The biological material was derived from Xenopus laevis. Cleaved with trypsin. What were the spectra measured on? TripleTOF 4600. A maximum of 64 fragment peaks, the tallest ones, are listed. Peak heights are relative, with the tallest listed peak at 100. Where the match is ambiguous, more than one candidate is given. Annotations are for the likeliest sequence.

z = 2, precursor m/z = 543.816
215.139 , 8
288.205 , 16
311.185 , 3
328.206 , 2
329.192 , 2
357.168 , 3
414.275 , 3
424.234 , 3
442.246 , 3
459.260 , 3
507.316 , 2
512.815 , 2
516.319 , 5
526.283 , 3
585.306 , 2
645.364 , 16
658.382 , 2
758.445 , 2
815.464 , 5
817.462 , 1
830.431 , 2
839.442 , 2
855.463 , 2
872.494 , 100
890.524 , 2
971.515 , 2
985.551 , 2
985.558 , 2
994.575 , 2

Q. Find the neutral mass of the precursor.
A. 1085.617 Da. Working: subtract the proton mass 1.00728 from the m/z, then multiply by 2.

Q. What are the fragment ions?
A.
* 215.139 = b(2)
* 288.205 = y(2)
* 516.319 = y(4)
* 645.364 = y(5)
* 758.445 = y(6)
* 815.464 = y(7)
* 855.463 = y(8)-NH3
* 872.494 = y(8)
* 985.558 = y(9)

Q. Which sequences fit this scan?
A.
1. TLGGLEIDLR (prob. 99%)